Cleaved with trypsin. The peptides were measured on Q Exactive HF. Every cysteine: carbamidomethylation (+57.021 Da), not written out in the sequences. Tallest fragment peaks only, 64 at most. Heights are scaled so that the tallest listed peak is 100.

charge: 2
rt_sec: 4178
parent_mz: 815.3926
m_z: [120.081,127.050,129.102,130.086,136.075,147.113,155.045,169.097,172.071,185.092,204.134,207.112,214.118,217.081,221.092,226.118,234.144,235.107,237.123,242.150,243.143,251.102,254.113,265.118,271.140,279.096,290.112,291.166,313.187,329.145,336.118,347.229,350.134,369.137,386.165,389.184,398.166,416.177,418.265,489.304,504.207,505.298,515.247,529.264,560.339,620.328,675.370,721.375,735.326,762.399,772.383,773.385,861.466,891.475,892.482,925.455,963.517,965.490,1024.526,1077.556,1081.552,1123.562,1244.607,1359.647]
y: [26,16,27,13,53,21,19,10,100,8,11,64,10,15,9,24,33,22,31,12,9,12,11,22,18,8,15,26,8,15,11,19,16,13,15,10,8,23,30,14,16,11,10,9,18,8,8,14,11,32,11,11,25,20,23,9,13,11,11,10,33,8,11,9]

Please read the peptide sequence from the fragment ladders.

The 2+ precursor at m/z 815.3926 corresponds to a neutral mass of 1628.771 Da.

For the y series, read from the C-terminus and start from water plus a proton (19.018):
y1 147.113: +128.095 = K
y2 234.144: +87.031 = S
y3 347.229: +113.085 = L/I
y4 418.265: +71.036 = A
y5 489.304: +71.039 = A
y6 560.339: +71.035 = A
y7 675.370: +115.031 = D
y8 762.399: +87.029 = S
y9 861.466: +99.067 = V
y10 1024.526: +163.060 = Y
y11 1081.552: +57.026 = G
y12 1244.607: +163.055 = Y
y13 1359.647: +115.040 = D
The last y ion falls 270.13 short of MH+, which corresponds to a gap, perhaps N + R

b series | from N-terminus | start H+ (1.007):
b2 172.071: +171.064 = a gap, perhaps G + N
b3 271.140: +99.069 = V
b4 386.165: +115.025 = D

The steps fix <gap 171.064>VDYGYVSDAAALSK, where a mass stands for residues that they leave open. I and L are not distinguished.

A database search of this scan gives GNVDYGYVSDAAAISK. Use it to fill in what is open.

171.064 = GN (calculated 171.064)
Calculated mass 1628.768 Da; observed 1628.771 Da.

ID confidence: confident
Identified fragments:
129.102  y1-H2O
130.086  y1-NH3
136.075  imm Y
147.113  y1
155.045  b2-NH3
172.071  b2
214.118  internal-NV
221.092  internal-YG
234.144  y2
243.143  a3
251.102  internal-DY-CO
254.113  b3-NH3
271.140  b3
279.096  internal-DY
329.145  internal-NVD
336.118  internal-DYG
347.229  y3
369.137  b4-NH3
386.165  b4
418.265  y4
489.304  y5
560.339  y6
675.370  y7
762.399  y8
861.466  y9
1024.526  y10
1081.552  y11
1244.607  y12
1359.647  y13